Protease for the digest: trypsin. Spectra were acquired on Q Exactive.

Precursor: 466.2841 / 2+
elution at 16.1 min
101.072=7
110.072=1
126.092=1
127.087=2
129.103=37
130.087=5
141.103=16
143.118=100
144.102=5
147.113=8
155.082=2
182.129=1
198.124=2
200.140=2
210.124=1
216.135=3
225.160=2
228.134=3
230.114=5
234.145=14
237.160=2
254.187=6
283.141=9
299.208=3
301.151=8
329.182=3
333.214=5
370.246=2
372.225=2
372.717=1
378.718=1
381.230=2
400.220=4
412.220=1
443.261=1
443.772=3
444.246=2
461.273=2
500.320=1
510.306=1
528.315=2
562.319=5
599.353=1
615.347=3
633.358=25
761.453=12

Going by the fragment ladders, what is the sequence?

Precursor m/z 466.2841, charge 2+, neutral mass 930.554 Da.

y series, C-terminal end first, starting from the mass of water plus a proton (19.018):
y1 147.113: +128.095 = K
y2 234.145: +87.032 = S
y3 333.214: +99.069 = V
y4 461.273: +128.059 = Q
y5 562.319: +101.046 = T
y6 633.358: +71.039 = A
y7 761.453: +128.095 = K
From the final y ion to the full peptide (MH+): 170.11 = L/I with the terminal +57.02

b ladder, starting at 1.007 for a proton, read from the N-terminus:
b? 299.208: +298.201 = a gap, not read here
b? 370.246: +71.038 = A
b? 599.353: +229.107 = a gap that fits Q + T (order open)
Between the last b ion and the whole peptide (MH+ - H2O): 314.20 = a gap, not read here

The sequence assigned to this spectrum is (cam)-LKATQVSK, and its computed mass is 930.550 Da. Note that the steps do not separate L from I.

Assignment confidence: strong, 90%
Peak identities:
  101.07 Imm-Q
  129.10 y1-H2O
  130.09 y1-NH3
  143.12 a1
  147.11 y1
  200.14 internal KA
  216.14 y2-H2O
  228.13 internal QV
  230.11 internal TQ
  234.15 y2
  283.14 internal ATQ-H2O
  299.21 b2
  301.15 internal ATQ
  329.18 internal TQV
  333.21 y3
  370.25 b3
  372.23 y7-H2O++
  372.72 y7-NH3++
  381.23 y7++
  400.22 internal ATQV
  443.26 y4-H2O
  444.25 y4-NH3
  461.27 y4
  562.32 y5
  599.35 b5
  615.35 y6-H2O
  633.36 y6
  761.45 y7